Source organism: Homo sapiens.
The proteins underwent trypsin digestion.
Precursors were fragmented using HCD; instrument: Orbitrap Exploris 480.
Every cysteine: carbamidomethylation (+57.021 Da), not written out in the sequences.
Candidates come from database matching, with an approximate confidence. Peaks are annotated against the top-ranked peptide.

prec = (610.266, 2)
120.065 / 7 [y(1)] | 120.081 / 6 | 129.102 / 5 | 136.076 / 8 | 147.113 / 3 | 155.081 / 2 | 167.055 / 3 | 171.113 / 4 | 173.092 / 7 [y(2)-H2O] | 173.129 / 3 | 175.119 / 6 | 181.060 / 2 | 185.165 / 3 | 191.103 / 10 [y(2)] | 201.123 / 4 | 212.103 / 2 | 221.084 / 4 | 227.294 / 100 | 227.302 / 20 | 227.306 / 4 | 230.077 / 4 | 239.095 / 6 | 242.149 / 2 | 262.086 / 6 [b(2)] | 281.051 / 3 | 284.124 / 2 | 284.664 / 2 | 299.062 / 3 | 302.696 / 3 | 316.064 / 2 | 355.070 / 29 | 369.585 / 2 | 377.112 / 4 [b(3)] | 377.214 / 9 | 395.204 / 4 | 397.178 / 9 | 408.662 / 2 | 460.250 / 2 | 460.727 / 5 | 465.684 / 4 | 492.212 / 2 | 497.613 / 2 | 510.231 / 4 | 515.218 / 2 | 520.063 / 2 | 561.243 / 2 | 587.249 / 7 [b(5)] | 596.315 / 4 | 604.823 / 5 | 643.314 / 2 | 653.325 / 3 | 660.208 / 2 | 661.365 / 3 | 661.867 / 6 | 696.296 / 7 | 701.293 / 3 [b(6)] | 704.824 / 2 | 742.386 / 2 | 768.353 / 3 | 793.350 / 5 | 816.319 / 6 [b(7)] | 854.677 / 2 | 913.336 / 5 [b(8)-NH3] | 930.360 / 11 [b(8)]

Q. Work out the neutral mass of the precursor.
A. Result 1218.517 Da; calc: (m/z − 1.00728) × 2.

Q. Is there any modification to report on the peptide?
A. Yes, it bears oxidation on M2.

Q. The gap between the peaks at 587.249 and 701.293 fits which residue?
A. Taking the difference yields 114.044, in agreement with asparagine (N), residue mass 114.043.

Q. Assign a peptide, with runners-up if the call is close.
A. NM[Oxidation]DPLNDNVAT 0.99

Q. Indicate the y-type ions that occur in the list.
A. y1 and y2.

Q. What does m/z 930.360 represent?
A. m/z 930.360 corresponds to b(8), i.e. the first 8 residues (NMDPLNDN), charge 1+.